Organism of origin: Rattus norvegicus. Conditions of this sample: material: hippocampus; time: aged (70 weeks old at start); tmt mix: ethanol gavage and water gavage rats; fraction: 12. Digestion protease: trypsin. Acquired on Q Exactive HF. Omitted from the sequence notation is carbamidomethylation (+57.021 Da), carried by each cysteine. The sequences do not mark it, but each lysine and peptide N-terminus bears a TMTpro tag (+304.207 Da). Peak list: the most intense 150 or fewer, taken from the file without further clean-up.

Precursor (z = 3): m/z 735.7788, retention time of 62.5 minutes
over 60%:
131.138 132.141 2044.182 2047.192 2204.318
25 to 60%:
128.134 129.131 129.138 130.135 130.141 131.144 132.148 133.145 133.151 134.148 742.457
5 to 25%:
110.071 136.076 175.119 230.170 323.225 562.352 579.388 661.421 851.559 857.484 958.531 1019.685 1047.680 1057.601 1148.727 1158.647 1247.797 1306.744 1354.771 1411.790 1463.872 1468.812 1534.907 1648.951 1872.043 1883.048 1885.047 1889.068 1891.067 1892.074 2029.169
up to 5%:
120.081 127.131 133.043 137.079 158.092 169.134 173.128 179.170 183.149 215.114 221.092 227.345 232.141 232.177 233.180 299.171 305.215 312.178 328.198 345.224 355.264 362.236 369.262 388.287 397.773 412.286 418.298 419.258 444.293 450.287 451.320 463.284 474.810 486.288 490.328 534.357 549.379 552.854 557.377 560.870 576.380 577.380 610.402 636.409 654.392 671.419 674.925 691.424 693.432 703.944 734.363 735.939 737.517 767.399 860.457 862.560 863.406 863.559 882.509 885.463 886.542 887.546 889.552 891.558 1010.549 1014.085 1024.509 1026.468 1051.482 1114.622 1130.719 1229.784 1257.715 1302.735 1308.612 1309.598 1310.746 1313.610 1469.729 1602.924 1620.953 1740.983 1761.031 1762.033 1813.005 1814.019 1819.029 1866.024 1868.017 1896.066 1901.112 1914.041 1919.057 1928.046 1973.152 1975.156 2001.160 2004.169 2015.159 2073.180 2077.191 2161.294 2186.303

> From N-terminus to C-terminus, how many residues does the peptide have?
Peptide length = 16 residues.

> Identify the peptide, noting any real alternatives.
KGGPVTVTDANLVLGR 99%

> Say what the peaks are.
y1+ at 175.119; y2+ at 232.141; y3+ at 345.224; y4+ at 444.293; y5+ at 557.377; y6+ at 671.419; y7+ at 742.457; y8+ at 857.484; y9+ at 958.531; y10+ at 1057.601; y11+ at 1158.647; y12+ at 1257.715; y13+ at 1354.771; y14+ at 1411.790; y15+ at 1468.812; b1+ at 737.517; b1++ at 369.262; b2++ at 397.773; b3+ at 851.559; b4++ at 474.810; b5+ at 1047.680; b6+ at 1148.727; b7+ at 1247.797; b8++ at 674.925; b9+ at 1463.872; b10+ at 1534.907; b11+ at 1648.951; y1-NH3+ at 158.092; y2-NH3+ at 215.114; y3-NH3+ at 328.198; y6-NH3+ at 654.392; b6-H2O+ at 1130.719; b7-H2O+ at 1229.784; a5+ at 1019.685; a11+ at 1620.953; internal ANL at 299.171; cleaved tag at 305.215; tag reporter at 127.131; tag reporter at 128.134; tag reporter at 129.131; tag reporter at 129.138; tag reporter at 130.135; tag reporter at 130.141; tag reporter at 131.138; tag reporter at 131.144; tag reporter at 132.141; tag reporter at 132.148; tag reporter at 133.145; tag reporter at 133.151; tag reporter at 134.148

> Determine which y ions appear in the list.
y1, y2, y3, y4, y5, y6, y7, y8, y9, y10, y11, y12, y13, y14 and y15.

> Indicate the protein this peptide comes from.
5-oxoprolinase (Oplah, P97608), residues 385 to 400.